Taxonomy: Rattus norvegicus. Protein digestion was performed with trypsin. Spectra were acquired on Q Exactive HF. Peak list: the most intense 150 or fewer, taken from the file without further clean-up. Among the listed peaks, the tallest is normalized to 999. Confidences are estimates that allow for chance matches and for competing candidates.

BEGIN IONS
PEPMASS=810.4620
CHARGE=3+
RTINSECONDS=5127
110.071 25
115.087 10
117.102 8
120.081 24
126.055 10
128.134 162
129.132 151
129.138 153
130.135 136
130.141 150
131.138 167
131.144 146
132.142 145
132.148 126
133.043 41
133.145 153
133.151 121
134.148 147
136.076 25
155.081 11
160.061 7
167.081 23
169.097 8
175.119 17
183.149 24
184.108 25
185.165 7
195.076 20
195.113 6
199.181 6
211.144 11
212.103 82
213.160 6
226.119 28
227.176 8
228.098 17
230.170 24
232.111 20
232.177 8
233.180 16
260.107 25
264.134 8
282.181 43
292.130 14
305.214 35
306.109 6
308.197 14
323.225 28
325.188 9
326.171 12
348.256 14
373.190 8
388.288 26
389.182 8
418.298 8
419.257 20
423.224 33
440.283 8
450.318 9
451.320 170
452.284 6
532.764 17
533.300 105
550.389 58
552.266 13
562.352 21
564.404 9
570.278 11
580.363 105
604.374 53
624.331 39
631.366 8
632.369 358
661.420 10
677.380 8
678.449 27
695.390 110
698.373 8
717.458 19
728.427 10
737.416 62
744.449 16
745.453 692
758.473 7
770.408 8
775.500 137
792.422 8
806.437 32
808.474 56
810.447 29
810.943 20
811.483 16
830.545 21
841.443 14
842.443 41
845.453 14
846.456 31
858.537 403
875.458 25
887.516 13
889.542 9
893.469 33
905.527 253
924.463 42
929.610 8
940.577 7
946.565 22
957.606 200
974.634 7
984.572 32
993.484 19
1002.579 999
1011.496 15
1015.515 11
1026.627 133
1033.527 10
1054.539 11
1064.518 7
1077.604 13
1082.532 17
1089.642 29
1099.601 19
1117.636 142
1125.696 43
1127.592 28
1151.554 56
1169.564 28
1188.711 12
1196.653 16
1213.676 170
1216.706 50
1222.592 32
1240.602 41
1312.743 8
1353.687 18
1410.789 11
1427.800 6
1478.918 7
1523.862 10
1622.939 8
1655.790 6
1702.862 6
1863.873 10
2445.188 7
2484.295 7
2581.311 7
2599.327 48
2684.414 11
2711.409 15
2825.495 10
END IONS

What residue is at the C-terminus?
K (lysine).

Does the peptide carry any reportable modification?
Yes, this peptide has a TMTpro tag on the N-terminus, carbamidomethylation on C7 and a TMTpro tag on K16.

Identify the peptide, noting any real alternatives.
(+304.21)-NNVLIVC(+57.02)VPNPPLDEK(+304.21)
Reliability: 99%
Other candidates: none close

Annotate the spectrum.
1002.579 y6, 745.453 b4, 858.537 b5, 632.369 b3, 905.527 y5, 957.606 b6, 1213.676 y8, 451.320 y1, 131.138 tag reporter, 128.134 tag reporter, 133.145 tag reporter, 129.138 tag reporter, 129.132 tag reporter, 130.141 tag reporter, 134.148 tag reporter, 131.144 tag reporter, 132.142 tag reporter, 1117.636 b7, 130.135 tag reporter, 132.148 tag reporter, 133.151 tag reporter, 695.390 y3, 580.363 y2, 533.300 b2, 212.103 internal PN, 808.474 y4, 604.374 a3, 1216.706 b8, 133.043 immonium C(cam), 305.214 intact tag, 423.224 internal PPLD, 984.572 y6-H2O, 1089.642 a7, 260.107 internal VC(+57.02), 184.108 internal PN-CO, 183.149 internal PL-CO, 562.352 y2-H2O, 830.545 a5, 419.257 b1, 232.111 internal VC(+57.02)-CO, 717.458 a4, 1099.601 y7-NH3, 1196.653 y8-NH3, 308.197 internal PPL, 887.516 y5-H2O, 552.266 internal PPLDE, 1188.711 a8, 326.171 internal PLD, 211.144 internal PL, 728.427 b4-NH3, 677.380 y3-H2O, 440.283 internal NVLI, 373.190 internal IVC(+57.02), 1312.743 y9, 227.176 internal LI, 929.610 a6, 185.165 internal VL-CO, 940.577 b6-NH3, 213.160 internal VL, 1427.800 b10, 199.181 internal LI-CO, 195.113 internal PP

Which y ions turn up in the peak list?
y1, y2, y3, y4, y5, y6, y8 and y9.

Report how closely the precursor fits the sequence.
The mass error is -0.1 ppm, as the calculated m/z is 810.4621.